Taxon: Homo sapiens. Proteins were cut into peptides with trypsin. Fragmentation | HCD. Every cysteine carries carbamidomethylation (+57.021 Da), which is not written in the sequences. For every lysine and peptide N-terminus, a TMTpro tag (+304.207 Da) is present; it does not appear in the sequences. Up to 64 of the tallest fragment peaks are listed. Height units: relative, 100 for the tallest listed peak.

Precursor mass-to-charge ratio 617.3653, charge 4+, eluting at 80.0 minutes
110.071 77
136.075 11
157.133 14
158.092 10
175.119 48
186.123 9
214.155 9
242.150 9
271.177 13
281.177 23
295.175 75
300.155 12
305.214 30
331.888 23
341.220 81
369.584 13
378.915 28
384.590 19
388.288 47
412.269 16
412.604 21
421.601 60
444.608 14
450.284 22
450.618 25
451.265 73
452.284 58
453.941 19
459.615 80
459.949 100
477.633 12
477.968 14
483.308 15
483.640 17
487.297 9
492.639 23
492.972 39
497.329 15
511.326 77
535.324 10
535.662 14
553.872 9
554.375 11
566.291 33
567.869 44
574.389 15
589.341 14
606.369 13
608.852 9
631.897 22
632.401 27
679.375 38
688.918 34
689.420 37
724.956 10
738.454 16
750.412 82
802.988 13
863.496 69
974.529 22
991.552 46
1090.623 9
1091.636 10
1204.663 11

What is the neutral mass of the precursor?
It comes to 2465.432 Da, via (m/z − 1.00728) × 4.

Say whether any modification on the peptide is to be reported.
Nope.

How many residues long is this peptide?
15 residues.

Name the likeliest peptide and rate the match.
1. FHKLQNVQIALDYLR, probability 99%

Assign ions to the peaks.
110.071 = Imm-H, 136.075 = Imm-Y, 158.092 = y1-NH3, 175.119 = y1, 214.155 = int LQ-CO, 242.150 = int LQ, 271.177 = y2-NH3, 295.175 = b2^2, 300.155 = int ALD, 305.214 = cleaved tag, 341.220 = b3^3, 378.915 = b4^3, 421.601 = b5^3, 451.265 = y3, 452.284 = b1, 459.615 = b6^3, 459.949 = b6^3 M+1, 492.639 = b7^3, 492.972 = b7^3 M+1, 511.326 = b3^2, 535.324 = b8^3, 535.662 = b8^3 M+1, 566.291 = y4, 567.869 = b4^2, 589.341 = b2, 631.897 = b5^2, 632.401 = b5^2 M+1, 679.375 = y5, 688.918 = b6^2, 689.420 = b6^2 M+1, 738.454 = b7^2, 750.412 = y6, 863.496 = y7, 974.529 = y8-NH3, 991.552 = y8, 1090.623 = y9, 1091.636 = y9 M+1, 1204.663 = y10

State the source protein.
Plectin (PLEC, Q15149), residues 234 to 248.

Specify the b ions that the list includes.
b1, b2, b3, b4, b5, b6, b7 and b8.

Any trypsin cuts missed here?
The missed-cleavage count is 1, with no cut after K3.